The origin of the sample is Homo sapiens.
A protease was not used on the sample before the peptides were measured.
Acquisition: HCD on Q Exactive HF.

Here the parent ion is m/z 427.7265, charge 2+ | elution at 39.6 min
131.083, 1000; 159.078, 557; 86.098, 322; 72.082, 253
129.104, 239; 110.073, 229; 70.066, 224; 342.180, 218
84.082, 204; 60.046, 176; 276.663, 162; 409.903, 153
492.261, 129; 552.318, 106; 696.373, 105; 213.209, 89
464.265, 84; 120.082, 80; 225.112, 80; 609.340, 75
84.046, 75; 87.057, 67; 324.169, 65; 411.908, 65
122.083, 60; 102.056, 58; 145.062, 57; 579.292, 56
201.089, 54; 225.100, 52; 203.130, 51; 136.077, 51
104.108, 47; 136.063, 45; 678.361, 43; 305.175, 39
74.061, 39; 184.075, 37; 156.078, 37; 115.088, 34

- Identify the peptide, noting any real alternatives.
  SASGPLHSV, probability 99%

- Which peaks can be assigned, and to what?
  342.180 → y3+
552.318 → y5+
276.663 → y5++
609.340 → y6+
305.175 → y6++
696.373 → y7+
159.078 → b2+
324.169 → y3-H2O+
678.361 → y7-H2O+
60.046 → a1+
131.083 → a2+
145.062 → internal-SG
225.100 → internal-HS
70.066 → immonium P
72.082 → immonium V
86.098 → immonium L/I
110.073 → immonium H

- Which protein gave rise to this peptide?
  Angiomotin-like protein 1 (AMOTL1, Q8IY63), residues 397 to 405.

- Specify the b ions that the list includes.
  b2.

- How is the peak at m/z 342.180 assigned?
  m/z 342.180: y3+, the last 3 residues (HSV), charge 1+.

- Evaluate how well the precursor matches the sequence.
  Calculated m/z: 427.7220; error: +10.6 ppm.